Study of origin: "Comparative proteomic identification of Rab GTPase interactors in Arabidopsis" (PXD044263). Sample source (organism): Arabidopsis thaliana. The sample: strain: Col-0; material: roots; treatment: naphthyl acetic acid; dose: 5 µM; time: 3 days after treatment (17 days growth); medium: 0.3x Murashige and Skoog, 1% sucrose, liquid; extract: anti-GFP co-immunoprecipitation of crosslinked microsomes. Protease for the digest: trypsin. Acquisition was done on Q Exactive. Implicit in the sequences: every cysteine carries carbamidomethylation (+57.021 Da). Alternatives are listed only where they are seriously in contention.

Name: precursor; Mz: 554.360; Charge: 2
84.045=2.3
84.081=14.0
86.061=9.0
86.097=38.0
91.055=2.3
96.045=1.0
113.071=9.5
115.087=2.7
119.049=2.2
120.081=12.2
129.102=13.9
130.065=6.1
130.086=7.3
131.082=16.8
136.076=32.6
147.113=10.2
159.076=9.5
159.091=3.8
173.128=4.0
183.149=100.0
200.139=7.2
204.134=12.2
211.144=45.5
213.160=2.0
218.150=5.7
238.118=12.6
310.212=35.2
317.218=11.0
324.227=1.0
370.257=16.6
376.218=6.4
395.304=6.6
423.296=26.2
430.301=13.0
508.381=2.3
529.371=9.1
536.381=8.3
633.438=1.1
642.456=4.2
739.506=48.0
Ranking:
1. GTPLPLVLLGK: secure
Formula: C53H94N12O13
Monoisotopic mass: 1106.7063 Da
Explained intensity: 54%
Backbone bonds with an ion: 8 of 10
Stretches of unproven order: G1-T2, P3-L4
Explained peaks:
84.045=2.3 unassigned
84.081=14.0 imm K-NH3
86.061=9.0 unassigned
86.097=38.0 imm L/I
91.055=2.3 unassigned
96.045=1.0 unassigned
113.071=9.5 unassigned
115.087=2.7 unassigned
119.049=2.2 unassigned
120.081=12.2 unassigned
129.102=13.9 y1-H2O+
130.065=6.1 unassigned
130.086=7.3 y1-NH3+
131.082=16.8 a2+
136.076=32.6 unassigned
147.113=10.2 y1+
159.076=9.5 b2+
159.091=3.8 unassigned
173.128=4.0 unassigned
183.149=100.0 unassigned
200.139=7.2 unassigned
204.134=12.2 y2+
211.144=45.5 unassigned
213.160=2.0 unassigned
218.150=5.7 unassigned
238.118=12.6 b3-H2O+
310.212=35.2 int. PLV
317.218=11.0 y3+
324.227=1.0 int. LPL
370.257=16.6 y7++
376.218=6.4 unassigned
395.304=6.6 unassigned
423.296=26.2 int. LPLV
430.301=13.0 y4+
508.381=2.3 unassigned
529.371=9.1 y5+
536.381=8.3 int. PLVLL
633.438=1.1 int. PLPLVL
642.456=4.2 y6+
739.506=48.0 y7+